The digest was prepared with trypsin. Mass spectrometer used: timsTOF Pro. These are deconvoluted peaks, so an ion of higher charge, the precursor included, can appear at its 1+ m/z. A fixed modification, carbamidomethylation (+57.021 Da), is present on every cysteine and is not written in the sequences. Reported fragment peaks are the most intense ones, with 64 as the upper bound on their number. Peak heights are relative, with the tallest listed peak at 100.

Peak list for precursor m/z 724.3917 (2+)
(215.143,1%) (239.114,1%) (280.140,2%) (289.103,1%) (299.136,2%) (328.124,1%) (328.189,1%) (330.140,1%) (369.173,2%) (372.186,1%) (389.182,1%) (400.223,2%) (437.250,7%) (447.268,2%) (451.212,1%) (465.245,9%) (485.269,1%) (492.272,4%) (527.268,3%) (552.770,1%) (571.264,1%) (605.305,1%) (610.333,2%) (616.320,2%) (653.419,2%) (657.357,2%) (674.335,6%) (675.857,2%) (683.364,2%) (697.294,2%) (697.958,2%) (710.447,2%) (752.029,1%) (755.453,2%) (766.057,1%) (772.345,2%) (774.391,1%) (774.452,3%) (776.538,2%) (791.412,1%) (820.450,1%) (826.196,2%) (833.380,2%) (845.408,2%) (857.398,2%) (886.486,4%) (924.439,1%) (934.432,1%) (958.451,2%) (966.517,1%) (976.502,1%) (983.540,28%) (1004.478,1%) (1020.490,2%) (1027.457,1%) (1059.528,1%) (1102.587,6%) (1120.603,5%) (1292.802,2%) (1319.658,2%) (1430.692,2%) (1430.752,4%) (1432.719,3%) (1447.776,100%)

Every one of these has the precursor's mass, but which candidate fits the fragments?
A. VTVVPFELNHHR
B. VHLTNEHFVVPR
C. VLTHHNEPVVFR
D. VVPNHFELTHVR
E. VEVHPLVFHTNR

Answer E: VEVHPLVFHTNR.

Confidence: 0.99
Assigned peaks:
b3: 328.189
a4: 437.250
VHPL internal: 447.268
b4: 465.245
y8^2: 492.272
y4: 527.268
y10^2: 610.333
y5: 674.335
b7: 774.452
y7: 886.486
y8-NH3: 966.517
y8: 983.540
y9-H2O: 1102.587
y9: 1120.603
precursor: 1447.776